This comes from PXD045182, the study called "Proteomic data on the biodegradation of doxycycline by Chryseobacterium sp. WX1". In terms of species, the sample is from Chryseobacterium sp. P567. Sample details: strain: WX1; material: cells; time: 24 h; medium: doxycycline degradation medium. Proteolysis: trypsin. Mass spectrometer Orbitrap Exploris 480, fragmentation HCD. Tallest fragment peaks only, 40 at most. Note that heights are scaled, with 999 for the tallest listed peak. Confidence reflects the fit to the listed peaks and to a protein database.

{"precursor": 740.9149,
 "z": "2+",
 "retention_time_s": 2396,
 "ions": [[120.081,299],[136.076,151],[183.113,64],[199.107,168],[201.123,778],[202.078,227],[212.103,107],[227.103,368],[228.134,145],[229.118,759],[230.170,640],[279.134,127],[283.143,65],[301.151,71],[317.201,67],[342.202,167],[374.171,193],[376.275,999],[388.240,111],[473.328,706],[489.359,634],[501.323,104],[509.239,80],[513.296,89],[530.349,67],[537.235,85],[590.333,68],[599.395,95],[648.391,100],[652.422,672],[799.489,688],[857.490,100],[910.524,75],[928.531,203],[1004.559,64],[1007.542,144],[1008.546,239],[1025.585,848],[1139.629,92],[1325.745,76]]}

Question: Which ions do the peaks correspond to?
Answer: 376.275: y1 +K(+229.16), 489.359: y2 +I, 652.422: y3 +Y, 799.489: y4 +F, 928.531: y5 +E, 1025.585: y6 +P, 513.296: y6^2, 1139.629: y7 +N, 229.118: b2 +DL, 342.202: b3 +L, 910.524: y5-18, 201.123: a2, 199.107: PE-28 internal, 212.103: NP internal, 227.103: PE internal, 228.134: LN internal, 374.171: PEF internal, 537.235: PEFY internal, 120.081: Imm-F, 136.076: Imm-Y, 230.170: tag ion

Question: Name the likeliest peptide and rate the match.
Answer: DLLNPEFYIK(+229.16)
Confidence in the match: confident
Runners-up: none found

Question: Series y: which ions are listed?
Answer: y1, y2, y3, y4, y5, y6 and y7.

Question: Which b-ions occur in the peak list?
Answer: b2 and b3.